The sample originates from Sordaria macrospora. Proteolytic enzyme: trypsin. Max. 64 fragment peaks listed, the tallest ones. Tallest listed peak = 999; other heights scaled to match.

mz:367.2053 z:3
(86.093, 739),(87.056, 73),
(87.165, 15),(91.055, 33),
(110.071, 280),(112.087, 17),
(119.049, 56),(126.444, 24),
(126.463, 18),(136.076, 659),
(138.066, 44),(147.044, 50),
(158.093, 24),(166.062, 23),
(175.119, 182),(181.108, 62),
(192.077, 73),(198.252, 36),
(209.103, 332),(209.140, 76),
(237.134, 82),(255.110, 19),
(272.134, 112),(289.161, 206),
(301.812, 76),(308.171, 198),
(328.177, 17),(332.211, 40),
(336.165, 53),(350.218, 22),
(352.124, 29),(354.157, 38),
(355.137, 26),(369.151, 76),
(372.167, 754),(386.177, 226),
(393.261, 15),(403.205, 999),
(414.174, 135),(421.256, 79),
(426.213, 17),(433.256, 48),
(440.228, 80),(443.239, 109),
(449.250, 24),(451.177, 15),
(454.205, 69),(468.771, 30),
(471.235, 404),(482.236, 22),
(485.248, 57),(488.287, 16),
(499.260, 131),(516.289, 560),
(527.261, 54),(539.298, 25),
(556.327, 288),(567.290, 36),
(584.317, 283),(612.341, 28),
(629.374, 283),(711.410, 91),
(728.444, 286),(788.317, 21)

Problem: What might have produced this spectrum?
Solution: YAHVLLNNR
Certainty: 0.99

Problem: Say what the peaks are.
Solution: {"y1": 175.119, "y2": 289.161, "y3": 403.205, "y4": 516.289, "y5": 629.374, "y6": 728.444, "y7++": 433.256, "y8++": 468.771, "b3": 372.167, "b4": 471.235, "b5": 584.317, "y1-NH3": 158.093, "y2-NH3": 272.134, "y3-NH3": 386.177, "y4-NH3": 499.260, "y5-NH3": 612.341, "y6-NH3": 711.410, "b3-H2O": 354.157, "a4": 443.239, "a5": 556.327, "internal AH-CO": 181.108, "internal AH": 209.103, "internal HV-CO": 209.140, "internal HV": 237.134, "internal AHV": 308.171, "internal HVL": 350.218, "internal AHVL": 421.256, "immonium N": 87.056, "immonium H": 110.071, "immonium R-NH3": 112.087, "immonium Y": 136.076}

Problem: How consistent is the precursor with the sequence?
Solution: Theoretical m/z 367.2051; mass error +0.6 ppm.